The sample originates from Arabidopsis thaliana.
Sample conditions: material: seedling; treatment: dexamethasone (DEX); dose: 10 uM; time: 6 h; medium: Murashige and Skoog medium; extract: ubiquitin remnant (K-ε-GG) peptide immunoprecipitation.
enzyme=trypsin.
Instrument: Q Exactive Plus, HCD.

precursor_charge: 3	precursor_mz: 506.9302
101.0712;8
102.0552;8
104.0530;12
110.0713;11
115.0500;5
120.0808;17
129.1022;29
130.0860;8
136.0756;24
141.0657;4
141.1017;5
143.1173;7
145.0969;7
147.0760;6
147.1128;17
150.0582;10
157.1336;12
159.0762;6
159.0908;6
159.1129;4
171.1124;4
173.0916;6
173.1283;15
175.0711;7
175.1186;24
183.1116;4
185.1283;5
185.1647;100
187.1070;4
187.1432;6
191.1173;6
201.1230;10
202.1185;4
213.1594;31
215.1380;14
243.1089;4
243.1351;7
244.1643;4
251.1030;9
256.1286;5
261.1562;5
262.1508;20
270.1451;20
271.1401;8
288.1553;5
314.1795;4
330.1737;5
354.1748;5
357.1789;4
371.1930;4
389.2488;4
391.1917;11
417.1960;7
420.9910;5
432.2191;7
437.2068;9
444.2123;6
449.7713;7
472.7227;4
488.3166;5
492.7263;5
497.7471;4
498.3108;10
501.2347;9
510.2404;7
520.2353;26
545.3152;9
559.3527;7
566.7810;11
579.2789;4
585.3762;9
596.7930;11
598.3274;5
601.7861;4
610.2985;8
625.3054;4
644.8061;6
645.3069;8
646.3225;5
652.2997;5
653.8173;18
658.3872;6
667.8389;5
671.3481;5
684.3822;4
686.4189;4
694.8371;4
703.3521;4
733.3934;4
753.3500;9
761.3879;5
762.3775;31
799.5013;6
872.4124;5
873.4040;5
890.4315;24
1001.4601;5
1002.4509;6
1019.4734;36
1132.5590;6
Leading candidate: IVSSIEQK(+114.04)EESR (firm, 99%)
Mods: a diglycine remnant of ubiquitin on K8
Theoretical neutral mass: 1517.7685 Da
Mass error: +0.1 ppm
Matched intensity: 56%
Cleavages seen: 11 of 11
Precursor neutral mass: 1517.769 Da
Annotated peaks:
mz,ion
101.07,imm. Q
102.06,imm. E
147.08,int. SS-CO
159.11,int. VS-CO
173.13,int. SI-CO
175.07,int. SS
175.12,y1
183.11,int. SI-H2O
185.16,a2
187.11,int. VS
201.12,int. SI
213.16,b2
215.14,int. IE-CO
243.14,int. IE
262.15,y2
270.15,int. SSI-H2O
288.16,int. SSI
371.19,int. IEQ
391.19,y3
417.20,int. SSIE
437.21,y6-NH3++
501.23,y7-H2O++
510.24,y7++
520.24,y4
566.78,y8++
601.79,y9-NH3++
610.30,y9++
644.81,y10-H2O++
645.31,y10-NH3++
653.82,y10++
694.84,y11-NH3++
703.35,y11++
762.38,y5
872.41,y6-H2O
873.40,y6-NH3
890.43,y6
1001.46,y7-H2O
1002.45,y7-NH3
1019.47,y7
1132.56,y8